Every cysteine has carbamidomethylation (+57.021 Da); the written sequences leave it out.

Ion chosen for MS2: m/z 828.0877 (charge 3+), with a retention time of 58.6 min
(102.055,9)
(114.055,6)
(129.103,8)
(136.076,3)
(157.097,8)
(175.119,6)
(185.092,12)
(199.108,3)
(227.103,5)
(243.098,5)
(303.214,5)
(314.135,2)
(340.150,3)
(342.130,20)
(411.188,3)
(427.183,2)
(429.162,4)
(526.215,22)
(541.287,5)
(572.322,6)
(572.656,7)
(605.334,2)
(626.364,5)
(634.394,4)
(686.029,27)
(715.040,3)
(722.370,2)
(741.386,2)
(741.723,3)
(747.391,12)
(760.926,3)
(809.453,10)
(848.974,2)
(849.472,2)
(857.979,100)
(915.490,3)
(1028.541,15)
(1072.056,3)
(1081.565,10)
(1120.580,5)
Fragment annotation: 175.119 [y1 +R], 303.214 [y2 +K], 626.364 [y5 +PPE], 1081.565 [y9], 541.287 [y9(2+)], 605.334 [y10(2+) +K], 760.926 [y13(2+) +PTL], 809.453 [y14(2+) +P], 857.979 [y15(2+) +P], 915.490 [y16(2+) +D], 1028.541 [y18(2+) +PE], 1072.056 [y19(2+) +S], 715.040 [y19(3+)], 1120.580 [y20(2+) +P], 747.391 [y20(3+)], 114.055 [b1 +(ac)-A], 243.098 [b2 +E], 340.150 [b3 +P], 427.183 [b4 +S], 848.974 [y15-H2O(2+)], 849.472 [y15-NH3(2+)], 157.097 [int. PS-CO], 185.092 [int. PS], 199.108 [int. PT], 227.103 [int. EP], 314.135 [int. EPS], 342.130 [int. PED], 411.188 [int. EPSP], 429.162 [int. SPED], 526.215 [int. PSPED], 634.394 [int. PPPTLK], 102.055 [immonium E]
Match: (ac)-AEPSPEDPPPTLKPETQPPEKR
Confidence: 0.99
Calculated mass: 2481.2387 Da; Precursor error: +1.0 ppm; Intensity explained: 84%; Backbone bonds with an ion: 13 of 21; Protein match: PHD finger protein 23 (PHF23, Q9BUL5)

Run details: The sample was sourced from Homo sapiens. Sample conditions: strain: K562; material: nuclear fraction; extract: total protein; method: nanoLC-MS/MS Q Exactive Plus, data-dependent. The data were collected using HCD fragmentation.